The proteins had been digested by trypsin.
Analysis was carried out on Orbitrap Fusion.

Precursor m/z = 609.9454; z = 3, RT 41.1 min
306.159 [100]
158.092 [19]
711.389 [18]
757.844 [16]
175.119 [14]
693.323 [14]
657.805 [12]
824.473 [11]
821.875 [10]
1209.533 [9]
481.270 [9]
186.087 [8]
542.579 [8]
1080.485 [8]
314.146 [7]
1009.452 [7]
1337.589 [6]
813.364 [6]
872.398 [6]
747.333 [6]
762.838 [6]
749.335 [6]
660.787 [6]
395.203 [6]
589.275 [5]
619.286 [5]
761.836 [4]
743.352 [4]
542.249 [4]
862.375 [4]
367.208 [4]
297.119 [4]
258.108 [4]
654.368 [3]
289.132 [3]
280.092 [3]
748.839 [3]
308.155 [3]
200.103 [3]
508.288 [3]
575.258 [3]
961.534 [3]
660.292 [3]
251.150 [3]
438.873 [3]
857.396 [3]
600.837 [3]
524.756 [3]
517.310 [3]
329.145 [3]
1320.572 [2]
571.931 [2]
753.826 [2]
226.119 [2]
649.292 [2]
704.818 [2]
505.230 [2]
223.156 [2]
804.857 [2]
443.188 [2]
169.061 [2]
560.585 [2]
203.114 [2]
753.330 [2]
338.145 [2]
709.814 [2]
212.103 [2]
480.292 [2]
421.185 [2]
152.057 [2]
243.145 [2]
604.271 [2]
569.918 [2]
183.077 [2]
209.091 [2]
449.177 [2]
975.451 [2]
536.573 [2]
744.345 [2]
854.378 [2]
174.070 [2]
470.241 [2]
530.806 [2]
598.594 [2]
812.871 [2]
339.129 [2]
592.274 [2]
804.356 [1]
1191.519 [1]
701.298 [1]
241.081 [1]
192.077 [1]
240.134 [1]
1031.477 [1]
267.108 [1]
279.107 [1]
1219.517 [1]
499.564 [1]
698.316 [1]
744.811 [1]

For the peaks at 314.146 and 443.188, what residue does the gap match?
Here the gap is 129.042, a match for glutamate (E) with its residue mass of 129.043.

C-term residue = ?
The residue is arginine (R).

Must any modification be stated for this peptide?
Yes. To report: carbamidomethylation on C8.

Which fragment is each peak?
a2 (158.092); b2-NH3 (169.061); y1 (175.119); b2 (186.087); int AQ (200.103); int QE (258.108); int HE (267.108); y2-NH3 (289.132); b3-NH3 (297.119); y2 (306.159); b3 (314.146); int AQE (329.145); int EAH (338.145); y3 (421.185); b4 (443.188); y8^2 (524.756); y14^3 (571.931); y9^2 (589.275); parent-NH3^3 (604.271); y5 (619.286); y10-NH3^2 (649.292); y10^2 (657.805); y11^2 (693.323); y12-H2O^2 (748.839); y12-NH3^2 (749.335); b13-NH3^2 (753.330); b13-NH3^2 iso1 (753.826); y12^2 (757.844); b13^2 (761.836); y13-H2O^2 (812.871); y13-NH3^2 (813.364); y13^2 (821.875); y14^2 (857.396); y8-NH3 (1031.477); b10 (1209.533)

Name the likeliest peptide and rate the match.
NAQEAHEC(cam)IRPTDMR
P(correct): 99%
Apparently also in the isolation window: GTVHLGHALSAR (2+), giving b4 (395.203); b5 (508.288); y5 (517.310); y6 (654.368); y7 (711.389); y8 (824.473); y9 (961.534)